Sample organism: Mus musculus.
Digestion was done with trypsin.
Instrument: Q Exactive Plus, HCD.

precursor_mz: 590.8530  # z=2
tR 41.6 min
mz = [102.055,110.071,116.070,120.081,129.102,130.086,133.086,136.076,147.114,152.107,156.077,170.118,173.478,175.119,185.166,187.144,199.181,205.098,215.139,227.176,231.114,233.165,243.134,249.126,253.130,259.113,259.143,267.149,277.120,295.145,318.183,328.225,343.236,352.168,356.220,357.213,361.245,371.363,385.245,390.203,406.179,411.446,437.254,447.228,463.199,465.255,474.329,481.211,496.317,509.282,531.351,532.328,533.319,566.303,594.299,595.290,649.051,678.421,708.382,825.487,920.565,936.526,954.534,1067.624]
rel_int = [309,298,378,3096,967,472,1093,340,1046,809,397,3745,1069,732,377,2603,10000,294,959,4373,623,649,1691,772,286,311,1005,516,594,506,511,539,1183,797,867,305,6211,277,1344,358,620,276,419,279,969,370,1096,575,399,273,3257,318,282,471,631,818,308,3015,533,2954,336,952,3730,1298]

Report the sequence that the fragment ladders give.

The neutral mass calculated from the precursor m/z 590.8530 and charge 2+ is 1179.691 Da.

The y ions, taken from the C-terminus, build up from water plus a proton (19.018):
y1 147.114: +128.096 = K
y? 361.245: +214.131 = a gap that could be L/I + T
y? 474.329: +113.084 = L/I
y? 531.351: +57.022 = G
y? 678.421: +147.070 = F
y? 825.487: +147.066 = F
y? 954.534: +129.047 = E
y? 1067.624: +113.090 = L/I
The whole peptide (MH+) lies 113.07 above the last y ion, matching L/I

b series read N-terminus first; origin at a proton (1.007):
b2 227.176: +226.169 = maybe L/I + L/I
b3 356.220: +129.044 = E

Together the steps give LLEFFGL[gap 214.131]K, with each open stretch written as its mass. Mass does not tell L from I, so L stands for either.

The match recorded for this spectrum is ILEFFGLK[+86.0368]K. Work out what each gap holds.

The gap of 214.131 is K[+86.0368], calculated 214.132.
Whole peptide: calculated 1179.690 Da, measured 1179.691.

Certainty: 0.90
Interpreted peaks: 102.055 immonium E, 120.081 immonium F, 129.102 y1-H2O, 130.086 y1-NH3, 147.114 y1, 199.181 a2, 205.098 int FG, 215.139 int LE-CO, 227.176 b2, 243.134 int LE, 249.126 int EF-CO, 267.149 int FF-CO, 277.120 int EF, 295.145 int FF, 318.183 int FGL, 328.225 a3, 343.236 y2-H2O, 352.168 int FFG, 356.220 b3, 361.245 y2, 385.245 int GLK[+86.0368], 390.203 int LEF, 474.329 y3, 481.211 int EFFG, 509.282 b8-NH3^2, 531.351 y4, 678.421 y5, 825.487 y6, 936.526 y7-H2O, 954.534 y7, 1067.624 y8